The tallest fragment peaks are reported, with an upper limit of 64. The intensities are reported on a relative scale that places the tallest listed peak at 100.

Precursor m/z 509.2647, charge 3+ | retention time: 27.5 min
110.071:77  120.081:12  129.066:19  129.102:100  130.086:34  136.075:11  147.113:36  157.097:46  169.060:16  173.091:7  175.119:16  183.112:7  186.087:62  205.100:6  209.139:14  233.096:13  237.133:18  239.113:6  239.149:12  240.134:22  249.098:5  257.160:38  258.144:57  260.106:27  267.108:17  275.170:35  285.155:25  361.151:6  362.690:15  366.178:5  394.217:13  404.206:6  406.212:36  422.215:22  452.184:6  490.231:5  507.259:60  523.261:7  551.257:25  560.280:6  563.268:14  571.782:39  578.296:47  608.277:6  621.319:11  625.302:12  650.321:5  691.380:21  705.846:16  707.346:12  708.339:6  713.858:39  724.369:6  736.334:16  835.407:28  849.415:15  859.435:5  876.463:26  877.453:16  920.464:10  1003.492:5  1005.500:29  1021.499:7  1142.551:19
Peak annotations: y1 +K at 147.113, y2 +Q at 275.170, y3 +M at 406.212, y4 +T at 507.259, y5 +A at 578.296, y6 +L at 691.380, y8 +GQ at 876.463, y9 +E at 1005.500, y10 +H at 1142.551, y10++ at 571.782, y11++ +V at 621.319, y13++ +GQ at 713.858, b2 +VG at 157.097, b3 +Q at 285.155, b6 +VHE at 650.321, b7 +G at 707.346, b8 +Q at 835.407, y1-NH3 at 130.086, y2-NH3 at 258.144, y4-NH3 at 490.231, y5-H2O at 560.280, y8-NH3 at 859.435, y10-NH3++ at 563.268, a2 at 129.102, a3 at 257.160, int(AT) at 173.091, int(GQ) at 186.087, int(TM-CO) at 205.100, int(VH-CO) at 209.139, int(TM) at 233.096, int(VH) at 237.133, int(HE-CO) at 239.113, int(HE-H2O) at 249.098, int(MQ) at 260.106, int(HE) at 267.108, int(TMQ) at 361.151, int(VHE) at 366.178, int(GQVH) at 422.215, H immonium at 110.071
Peptide call: VGQVHEGQLATMQK
Match confidence: firm, 99%
Next best: none
Mods: none
Intensity explained: 78%
Cleavages seen: 13 of 13
Organism: Phaeocystis antarctica
Precursor neutral mass: 1524.772 Da
Stretches of unproven order: none

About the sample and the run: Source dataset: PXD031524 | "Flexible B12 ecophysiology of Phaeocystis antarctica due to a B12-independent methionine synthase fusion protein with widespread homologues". Species: Phaeocystis antarctica. Digestion: trypsin. Acquisition instrument: Q Exactive.